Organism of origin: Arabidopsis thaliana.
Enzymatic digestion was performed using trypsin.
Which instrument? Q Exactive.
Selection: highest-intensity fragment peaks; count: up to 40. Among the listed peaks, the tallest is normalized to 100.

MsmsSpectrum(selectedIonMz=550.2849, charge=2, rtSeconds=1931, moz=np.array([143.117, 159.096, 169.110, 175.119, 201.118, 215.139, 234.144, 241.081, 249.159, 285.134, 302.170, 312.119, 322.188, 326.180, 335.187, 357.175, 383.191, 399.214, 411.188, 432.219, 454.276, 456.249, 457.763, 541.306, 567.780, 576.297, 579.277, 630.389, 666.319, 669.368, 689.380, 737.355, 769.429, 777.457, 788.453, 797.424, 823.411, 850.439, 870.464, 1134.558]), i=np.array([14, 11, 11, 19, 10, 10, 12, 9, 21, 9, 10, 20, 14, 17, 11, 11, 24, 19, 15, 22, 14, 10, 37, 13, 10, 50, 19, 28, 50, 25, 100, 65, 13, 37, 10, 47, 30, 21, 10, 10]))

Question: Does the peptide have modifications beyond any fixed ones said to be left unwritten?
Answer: Modified: yes (cyclisation to pyroglutamate on the N-terminus).

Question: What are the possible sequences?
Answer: [Gln->pyro-Glu]-QEAVINEVSK [99%]

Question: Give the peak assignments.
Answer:
- 689.38: y6
- 576.30: y5
- 383.19: a4
- 312.12: b3
- 411.19: b4
- 234.14: y2
- 357.18: internal INE
- 788.45: y7
- 241.08: b2

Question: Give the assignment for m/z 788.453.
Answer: Peak m/z 788.453 -> y7: the last 7 residues (VINEVSK), charge 1+.